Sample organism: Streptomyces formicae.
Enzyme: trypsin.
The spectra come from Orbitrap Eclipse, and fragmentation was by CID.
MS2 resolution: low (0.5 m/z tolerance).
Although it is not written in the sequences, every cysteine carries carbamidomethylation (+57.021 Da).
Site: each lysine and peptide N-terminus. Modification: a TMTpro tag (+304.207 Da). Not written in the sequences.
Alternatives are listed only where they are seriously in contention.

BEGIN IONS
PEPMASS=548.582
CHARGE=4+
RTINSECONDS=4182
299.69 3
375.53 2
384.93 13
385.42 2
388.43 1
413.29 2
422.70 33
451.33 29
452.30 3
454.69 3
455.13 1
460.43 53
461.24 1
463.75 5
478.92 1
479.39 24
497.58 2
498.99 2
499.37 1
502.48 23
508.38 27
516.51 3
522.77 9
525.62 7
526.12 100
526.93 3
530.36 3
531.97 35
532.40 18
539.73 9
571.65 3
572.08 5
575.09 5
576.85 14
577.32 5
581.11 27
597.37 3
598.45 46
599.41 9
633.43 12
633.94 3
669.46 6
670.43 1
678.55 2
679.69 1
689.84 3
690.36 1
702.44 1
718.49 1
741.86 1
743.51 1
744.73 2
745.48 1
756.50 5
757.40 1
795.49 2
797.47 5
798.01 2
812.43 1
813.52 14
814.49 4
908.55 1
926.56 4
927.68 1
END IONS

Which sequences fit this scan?
YKDHILGSAFK
Reliability: very high

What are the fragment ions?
[(451.33, "y1"), (598.45, "y2"), (299.69, "y2(2+)"), (669.46, "y3"), (756.50, "y4"), (813.52, "y5"), (926.56, "y6"), (463.75, "y6(2+)"), (576.85, "b4(2+)"), (633.43, "b5(2+)"), (422.70, "b5(3+)"), (460.43, "b6(3+)"), (479.39, "b7(3+)"), (797.47, "b9(2+)"), (531.97, "b9(3+)"), (581.11, "b10(3+)"), (795.49, "y5-H2O"), (508.38, "b3(2+) or b8(3+)"), (452.30, "y1 13C"), (599.41, "y2 13C"), (670.43, "y3 13C"), (757.40, "y4 13C"), (814.49, "y5 13C"), (927.68, "y6 13C")]

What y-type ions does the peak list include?
y1, y2, y3, y4, y5 and y6.